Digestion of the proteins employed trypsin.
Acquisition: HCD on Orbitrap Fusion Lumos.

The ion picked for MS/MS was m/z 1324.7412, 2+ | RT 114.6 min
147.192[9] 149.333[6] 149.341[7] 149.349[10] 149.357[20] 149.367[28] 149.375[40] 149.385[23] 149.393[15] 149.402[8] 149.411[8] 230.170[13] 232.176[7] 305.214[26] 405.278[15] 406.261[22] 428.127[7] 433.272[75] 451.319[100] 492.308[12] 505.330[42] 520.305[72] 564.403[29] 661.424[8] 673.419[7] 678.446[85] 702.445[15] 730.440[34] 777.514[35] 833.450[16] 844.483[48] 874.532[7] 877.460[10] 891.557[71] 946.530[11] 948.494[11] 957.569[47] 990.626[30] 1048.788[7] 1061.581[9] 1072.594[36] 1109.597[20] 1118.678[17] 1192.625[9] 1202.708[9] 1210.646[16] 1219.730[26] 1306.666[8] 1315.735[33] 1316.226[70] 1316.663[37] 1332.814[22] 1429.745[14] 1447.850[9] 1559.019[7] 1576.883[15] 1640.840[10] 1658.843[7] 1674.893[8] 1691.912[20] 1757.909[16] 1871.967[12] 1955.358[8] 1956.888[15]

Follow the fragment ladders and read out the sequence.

The precursor ion at m/z 1324.7412 carries charge 2+, so its neutral mass is 2647.468 Da.

y series, reading in from the C-terminus, initial value water plus a proton (19.018):
y1 451.319: +432.301 = K(+304.21)
y2 564.403: +113.084 = L/I
y3 678.446: +114.043 = N
y4 777.514: +99.068 = V
y5 891.557: +114.043 = N
y6 990.626: +99.069 = V
y7 1118.678: +128.052 = Q
y8 1219.730: +101.052 = T
y9 1332.814: +113.084 = L/I
y10 1447.850: +115.036 = D
y11 1576.883: +129.033 = E
y12 1691.912: +115.029 = D
From the last y ion to the intact peptide (MH+): 956.56 = a gap (residues unknown)

b-ion ladder, read starting at the N-terminus, from a single proton (1.007):
b1 433.272: +432.265 = Q with the terminal +304.21
b2 520.305: +87.033 = S
b4 730.440: +210.135 = a gap, perhaps L/I + P
b5 844.483: +114.043 = N
b6 957.569: +113.086 = L/I
b7 1072.594: +115.025 = D
b9 1316.663: +244.069 = a gap, perhaps D + E, or M(+15.99) + P
b10 1429.745: +113.082 = L/I
b12 1658.843: +229.098 = a gap, perhaps Q + T
b13 1757.909: +99.066 = V
b14 1871.967: +114.058 = N

Sequence with mass gaps: (+304.21)-QS{210.135}NLDEDLTQVNVNLK(+304.21). I and L are not distinguished.

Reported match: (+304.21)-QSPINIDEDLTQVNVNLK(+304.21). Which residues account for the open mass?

PI weighs 210.137, for the gap of 210.135.
Peptide mass: 2647.468 Da (calculated).

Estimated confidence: very high, 99%
Annotated peaks: y1 at 451.319 | y3 at 678.446 | b1 at 433.272 | b2 at 520.305 | y5 at 891.557 | prec-NH3++ at 1316.226 | b5 at 844.483 | b6 at 957.569 | b9 at 1316.663 | b7 at 1072.594 | y4 at 777.514 | b4 at 730.440 | prec-H2O++ at 1315.735 | y6 at 990.626 | y2 at 564.403 | y8 at 1219.730 | whole tag at 305.214 | y9 at 1332.814 | y12 at 1691.912 | y7 at 1118.678 | b13 at 1757.909 | a1 at 405.278 | y11 at 1576.883 | a4 at 702.445 | b10 at 1429.745 | a2 at 492.308 | b14 at 1871.967 | b12-H2O at 1640.840 | y8-NH3 at 1202.708 | y10 at 1447.850 | y3-NH3 at 661.424 | y12-NH3 at 1674.893 | y5-NH3 at 874.532 | b12 at 1658.843